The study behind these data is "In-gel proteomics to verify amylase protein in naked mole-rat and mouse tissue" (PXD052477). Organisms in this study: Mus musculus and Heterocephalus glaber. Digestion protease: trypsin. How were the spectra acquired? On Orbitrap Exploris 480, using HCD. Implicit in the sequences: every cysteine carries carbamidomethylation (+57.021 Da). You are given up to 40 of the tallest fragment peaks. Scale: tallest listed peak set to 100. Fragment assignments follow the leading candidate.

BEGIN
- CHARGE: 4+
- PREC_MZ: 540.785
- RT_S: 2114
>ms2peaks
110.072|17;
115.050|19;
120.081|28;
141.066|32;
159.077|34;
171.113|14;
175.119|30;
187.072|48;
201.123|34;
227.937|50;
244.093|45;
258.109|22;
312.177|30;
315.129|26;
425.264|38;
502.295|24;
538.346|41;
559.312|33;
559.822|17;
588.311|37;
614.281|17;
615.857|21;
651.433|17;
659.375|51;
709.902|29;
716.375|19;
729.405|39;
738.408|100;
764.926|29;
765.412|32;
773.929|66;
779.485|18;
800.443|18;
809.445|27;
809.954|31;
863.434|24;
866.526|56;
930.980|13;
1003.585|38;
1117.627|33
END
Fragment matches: 175.12 y1 | 312.18 y2 | 425.26 y3 | 538.35 y4 | 651.43 y5 | 779.49 y6 | 866.53 y7 | 1003.59 y8 | 502.30 y8²⁺ | 1117.63 y9 | 559.31 y9²⁺ | 615.86 y10²⁺ | 659.38 y11²⁺ | 709.90 y12²⁺ | 738.41 y13²⁺ | 773.93 y14²⁺ | 809.45 y15²⁺ | 930.98 y18²⁺ | 187.07 b2 | 614.28 b7 | 729.41 y13-H2O²⁺ | 764.93 y14-H2O²⁺ | 765.41 y14-NH3²⁺ | 800.44 y15-H2O²⁺ | 159.08 a2 | 115.05 internal GG | 171.11 internal IG | 201.12 internal SI | 244.09 internal GGE | 258.11 internal GEA | 315.13 internal GGEA | 110.07 H immonium | 809.95 y15²⁺+i
Candidate peptides:
1) ADIGGEAAGTSINHSQILLHR (0.99)
Modifications: none; Formula: C91H150N30O31; Monoisotopic mass: 2159.1083 Da; Cleavages seen: 17 of 20; Residues the ladder does not order: A1-D2, G4-E6